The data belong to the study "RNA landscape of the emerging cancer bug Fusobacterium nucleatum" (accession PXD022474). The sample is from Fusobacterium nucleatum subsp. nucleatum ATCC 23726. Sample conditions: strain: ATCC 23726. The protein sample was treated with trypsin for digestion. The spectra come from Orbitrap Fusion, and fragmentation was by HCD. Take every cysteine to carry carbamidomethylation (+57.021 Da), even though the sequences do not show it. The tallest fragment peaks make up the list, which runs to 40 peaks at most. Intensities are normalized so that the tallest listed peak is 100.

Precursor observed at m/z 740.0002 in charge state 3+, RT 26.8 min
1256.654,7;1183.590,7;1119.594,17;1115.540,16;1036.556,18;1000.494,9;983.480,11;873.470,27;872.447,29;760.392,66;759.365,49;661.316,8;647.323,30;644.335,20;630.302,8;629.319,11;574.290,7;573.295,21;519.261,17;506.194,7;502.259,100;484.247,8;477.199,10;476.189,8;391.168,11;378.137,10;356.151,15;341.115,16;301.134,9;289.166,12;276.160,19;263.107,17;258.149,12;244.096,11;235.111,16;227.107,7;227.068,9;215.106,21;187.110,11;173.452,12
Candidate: EDNYNVYHM[Oxidation]YIIQTENR
Confidence: good
PTMs: oxidation on M9
Theoretical neutral mass: 2216.9797 Da
Precursor error: -0.4 ppm
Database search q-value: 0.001
Precursor neutral mass: 2216.979 Da
Fragment matches: y(2) at 289.166 | y(4) at 519.261 | y(5) at 647.323 | y(6) at 760.392 | y(8) at 1036.556 | y(9) at 1183.590 | y(5)-H2O at 629.319 | y(5)-NH3 at 630.302 | y(9)-CH4SO at 1119.594 | y(10)-CH4SO at 1256.654 | b(2)-H2O at 227.068 | b(3)-H2O at 341.115